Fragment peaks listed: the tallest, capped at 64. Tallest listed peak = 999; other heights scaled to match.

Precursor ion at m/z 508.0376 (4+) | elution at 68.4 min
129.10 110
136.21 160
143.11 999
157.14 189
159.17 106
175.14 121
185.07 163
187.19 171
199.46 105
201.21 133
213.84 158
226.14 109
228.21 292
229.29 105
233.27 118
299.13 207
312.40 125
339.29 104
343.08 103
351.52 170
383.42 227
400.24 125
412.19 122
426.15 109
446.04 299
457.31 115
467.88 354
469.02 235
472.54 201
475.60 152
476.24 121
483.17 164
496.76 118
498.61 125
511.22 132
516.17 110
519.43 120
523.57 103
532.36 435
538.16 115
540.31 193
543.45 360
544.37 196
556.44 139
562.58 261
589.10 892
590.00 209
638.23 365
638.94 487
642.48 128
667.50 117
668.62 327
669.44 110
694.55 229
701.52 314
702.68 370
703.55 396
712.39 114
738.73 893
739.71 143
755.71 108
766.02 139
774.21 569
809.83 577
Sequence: [Carbamidomethyl]-LGALAAAEVIEHIGARPQR (65%)
Observed mass: 2028.121 Da
What each peak is: a1 = 143.11; y1-18 = 157.14; y1 = 175.14; b2 = 228.21; b3 = 299.13; y3 = 400.24; b4 = 412.19; y8^2+ = 467.88; b5 = 483.17; y9^2+ = 532.36; y4 = 556.44; y10^2+ = 589.10; y11^2+ = 638.23; y13^2+ = 738.73; y14^2+ = 774.21; y15^2+ = 809.83

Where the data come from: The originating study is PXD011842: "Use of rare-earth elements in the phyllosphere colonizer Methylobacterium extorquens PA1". Species of origin: Methylorubrum extorquens PA1. Recorded for this sample: strain: PA1; material: bacterial cells. Cleaved with trypsin. These are HCD spectra acquired on Orbitrap Fusion. MS2 resolution: low (0.5 m/z tolerance).